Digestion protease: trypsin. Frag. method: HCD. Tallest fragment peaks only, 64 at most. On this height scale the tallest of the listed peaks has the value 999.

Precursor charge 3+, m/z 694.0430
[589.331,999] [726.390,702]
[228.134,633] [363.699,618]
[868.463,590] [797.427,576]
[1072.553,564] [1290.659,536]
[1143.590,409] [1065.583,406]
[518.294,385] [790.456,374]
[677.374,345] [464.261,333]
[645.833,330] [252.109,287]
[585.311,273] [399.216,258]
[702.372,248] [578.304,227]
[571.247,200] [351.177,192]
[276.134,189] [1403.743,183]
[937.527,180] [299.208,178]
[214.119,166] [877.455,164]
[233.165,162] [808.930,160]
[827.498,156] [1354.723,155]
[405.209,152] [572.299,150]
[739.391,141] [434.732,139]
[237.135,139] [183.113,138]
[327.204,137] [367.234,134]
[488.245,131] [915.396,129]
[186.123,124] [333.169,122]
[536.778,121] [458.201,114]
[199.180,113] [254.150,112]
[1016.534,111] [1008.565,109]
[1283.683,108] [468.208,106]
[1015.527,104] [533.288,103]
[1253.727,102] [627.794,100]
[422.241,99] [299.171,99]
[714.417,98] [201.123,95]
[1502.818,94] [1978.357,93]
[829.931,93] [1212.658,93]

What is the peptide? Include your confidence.
VGAVHNVIFAGFAAHAITER
Estimated probability: 0.99
Runners-up: -

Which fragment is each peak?
ion	m/z
int. NV-28	186.123
int. NV	214.119
b3	228.134
int. VH	237.135
int. HN	252.109
int. FAG	276.134
a4	299.208
b4	327.204
int. VHN	351.177
y6^2	363.699
y7^2	399.216
y3	405.209
y8^2	434.732
b5	464.261
y4	518.294
y10^2	536.778
y11^2	572.299
b6	578.304
y5	589.331
y12^2	645.833
b7	677.374
y13^2	702.372
y6	726.390
b8	790.456
y7	797.427
y15^2	808.930
y8	868.463
y16^2	877.455
b9	937.527
b10	1008.565
y9	1015.527
y9+i	1016.534
b11	1065.583
y10	1072.553
y11	1143.590
b12	1212.658
b13	1283.683
y12	1290.659
b14	1354.723
y13	1403.743
y14	1502.818

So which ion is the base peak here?
Ion: y5. m/z: 589.331. Corresponds to the last 5 residues (AITER), charge 1+.